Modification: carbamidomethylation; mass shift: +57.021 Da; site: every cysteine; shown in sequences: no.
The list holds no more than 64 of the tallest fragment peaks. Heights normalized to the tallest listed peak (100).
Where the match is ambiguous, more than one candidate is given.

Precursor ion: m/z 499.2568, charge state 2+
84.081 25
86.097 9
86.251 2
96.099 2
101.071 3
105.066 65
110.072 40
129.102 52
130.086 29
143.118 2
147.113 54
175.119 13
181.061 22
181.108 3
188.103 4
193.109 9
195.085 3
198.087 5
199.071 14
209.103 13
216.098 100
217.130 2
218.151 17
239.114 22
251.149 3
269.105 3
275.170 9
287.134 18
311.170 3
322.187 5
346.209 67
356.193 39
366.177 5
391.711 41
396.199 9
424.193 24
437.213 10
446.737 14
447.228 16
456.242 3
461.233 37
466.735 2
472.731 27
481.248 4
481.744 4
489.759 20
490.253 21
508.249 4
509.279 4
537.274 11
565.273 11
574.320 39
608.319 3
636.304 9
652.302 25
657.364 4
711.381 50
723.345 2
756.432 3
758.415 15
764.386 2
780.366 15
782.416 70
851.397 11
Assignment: SQAHIDAGAK
Estimated probability: 65%
Also possible: SQAHLDAGAK (confidence 30%)
Leucine and isoleucine cannot be told apart here.
Observed mass: 996.499 Da
Assignments, assuming the first: y1 147.113, y2 218.151, y3 275.170, y4 346.209, y5 461.233, y6 574.320, y7 711.381, y7++ 356.193, y8 782.416, y8++ 391.711, b2 216.098, b3 287.134, b4 424.193, b5 537.274, b6 652.302, b7 723.345, b8 780.366, b9 851.397, y1-H2O 129.102, y1-NH3 130.086, y9-H2O++ 446.737, y9-NH3++ 447.228, b2-H2O 198.087, b2-NH3 199.071, a2 188.103, a4 396.199, a5 509.279, precursor-H2O++ 490.253, AH-CO internal 181.108, AH internal 209.103, HI internal 251.149, AHI internal 322.187, HID internal 366.177, AHID internal 437.213, imm(K-NH3) 84.081, imm(L/I) 86.097, imm(Q) 101.071, imm(H) 110.072

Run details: Digestion enzyme: trypsin.